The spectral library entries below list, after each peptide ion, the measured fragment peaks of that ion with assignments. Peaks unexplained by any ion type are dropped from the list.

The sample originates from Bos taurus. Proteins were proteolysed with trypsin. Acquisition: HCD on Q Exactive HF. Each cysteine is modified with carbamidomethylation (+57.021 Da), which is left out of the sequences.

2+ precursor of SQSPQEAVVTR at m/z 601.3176
112.086:57 imm. R-NH3;
158.093:116 y1-NH3;
171.112:52 int(AV);
175.119:999 y1;
185.092:53 int(SP);
199.071:75 b2-NH3;
216.098:444 b2;
226.118:104 int(PQ);
286.103:51 b3-NH3;
303.130:93 b3;
355.159:48 int(PQE);
375.234:104 y3;
441.736:63 y8-NH3²⁺;
450.250:292 y8²⁺;
474.305:67 y4;
484.761:50 y9-H2O²⁺;
493.767:50 y9²⁺;
545.340:176 y5;
674.381:260 y6;
785.417:67 y7-NH3;
802.439:157 y7;
899.493:593 y8;
986.525:502 y9
Assignment confidence: 0.90